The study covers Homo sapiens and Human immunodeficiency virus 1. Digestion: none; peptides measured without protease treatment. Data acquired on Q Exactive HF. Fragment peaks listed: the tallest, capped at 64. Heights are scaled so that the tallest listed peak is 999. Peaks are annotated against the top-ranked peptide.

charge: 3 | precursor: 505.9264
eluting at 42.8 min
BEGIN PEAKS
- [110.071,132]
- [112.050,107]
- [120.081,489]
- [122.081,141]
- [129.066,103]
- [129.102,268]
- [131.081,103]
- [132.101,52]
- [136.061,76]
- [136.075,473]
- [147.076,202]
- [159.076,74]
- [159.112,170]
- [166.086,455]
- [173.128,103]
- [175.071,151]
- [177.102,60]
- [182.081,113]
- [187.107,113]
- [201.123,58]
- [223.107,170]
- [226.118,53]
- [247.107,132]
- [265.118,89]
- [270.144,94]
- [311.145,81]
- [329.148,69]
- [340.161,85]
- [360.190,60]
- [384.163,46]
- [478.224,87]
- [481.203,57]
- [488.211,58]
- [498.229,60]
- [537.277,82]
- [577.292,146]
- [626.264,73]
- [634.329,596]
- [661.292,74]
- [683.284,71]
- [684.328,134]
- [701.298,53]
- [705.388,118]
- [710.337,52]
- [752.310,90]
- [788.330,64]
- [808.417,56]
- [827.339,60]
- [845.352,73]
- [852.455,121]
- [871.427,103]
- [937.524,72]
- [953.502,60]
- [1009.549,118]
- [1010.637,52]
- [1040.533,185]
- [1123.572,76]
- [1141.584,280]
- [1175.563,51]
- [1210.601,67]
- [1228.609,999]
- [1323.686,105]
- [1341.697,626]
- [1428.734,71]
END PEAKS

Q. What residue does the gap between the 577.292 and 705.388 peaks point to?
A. Peak-to-peak difference 128.096; matches lysine (K), residue mass 128.095.

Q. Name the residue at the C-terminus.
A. Residue: serine (S).

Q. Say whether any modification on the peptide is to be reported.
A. Modifications to report: none.

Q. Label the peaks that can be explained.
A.
120.081 → Imm-F
147.076 → a2
173.128 → int SL-CO
175.071 → b2
201.123 → int SL
270.144 → b3-H2O
478.224 → y4
577.292 → y5
705.388 → y6
852.455 → y7
953.502 → y8
1040.533 → y9
1123.572 → y10-H2O
1141.584 → y10
1210.601 → y11-H2O
1228.609 → y11
1323.686 → y12-H2O
1341.697 → y12
1428.734 → y13

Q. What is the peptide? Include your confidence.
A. {"SSLSTSTFKVTRDS": 0.99}